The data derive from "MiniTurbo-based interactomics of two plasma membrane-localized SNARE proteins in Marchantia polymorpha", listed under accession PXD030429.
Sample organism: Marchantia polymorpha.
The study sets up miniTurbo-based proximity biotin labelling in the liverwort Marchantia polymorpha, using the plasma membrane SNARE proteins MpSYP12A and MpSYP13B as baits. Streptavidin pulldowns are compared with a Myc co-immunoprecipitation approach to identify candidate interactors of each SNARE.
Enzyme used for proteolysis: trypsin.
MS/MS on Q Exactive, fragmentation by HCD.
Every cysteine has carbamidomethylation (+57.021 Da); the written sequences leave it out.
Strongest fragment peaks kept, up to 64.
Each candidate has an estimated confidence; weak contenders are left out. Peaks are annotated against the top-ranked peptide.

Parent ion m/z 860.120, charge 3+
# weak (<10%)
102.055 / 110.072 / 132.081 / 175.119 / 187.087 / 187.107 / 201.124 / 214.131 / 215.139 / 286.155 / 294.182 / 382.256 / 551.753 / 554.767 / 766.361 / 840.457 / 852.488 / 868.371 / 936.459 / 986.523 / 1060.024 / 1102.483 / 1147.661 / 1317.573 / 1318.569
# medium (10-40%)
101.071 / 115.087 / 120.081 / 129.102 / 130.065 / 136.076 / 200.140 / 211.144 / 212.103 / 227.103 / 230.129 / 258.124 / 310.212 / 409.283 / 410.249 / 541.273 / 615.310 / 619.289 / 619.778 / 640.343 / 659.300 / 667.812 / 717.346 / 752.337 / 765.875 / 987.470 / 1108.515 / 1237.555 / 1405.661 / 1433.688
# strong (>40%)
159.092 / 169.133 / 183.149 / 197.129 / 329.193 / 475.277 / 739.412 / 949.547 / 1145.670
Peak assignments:
y1	175.119
y3	329.193
y5	541.273
y6	640.343
y7	739.412
y8	852.488
y9	949.547
y9++	475.277
y11	1145.670
b2	214.131
b4	410.249
b8	936.459
b10	1108.515
b10++	554.767
b11	1237.555
b11++	619.289
b12++	667.812
b13	1433.688
b13++	717.346
b14++	765.875
b12-NH3	1317.573
b12-NH3++	659.300
a4	382.256
int. PV-CO	169.133
int. PI-CO	183.149
int. PV	197.129
int. PI	211.144
int. PN	212.103
int. EP	227.103
int. PVP	294.182
int. VPI	310.212
int. VPIV	409.283
imm(E)	102.055
imm(W)	159.092
b12-NH3 iso1	1318.569
Top hit: GRPVPNWEGDEPVPVPIVVPDGPR
Match confidence: confident, 99%
Modified residues: none | Molecular formula: C117H180N32O34 | Monoisotopic mass: 2577.3340 Da | Protein's organism: Marchantia polymorpha | Measured neutral mass: 2577.338 Da | Stretches of unproven order: G1-R2, P3-V4, P5-E8, G9-D10, P20-D21, G22-P23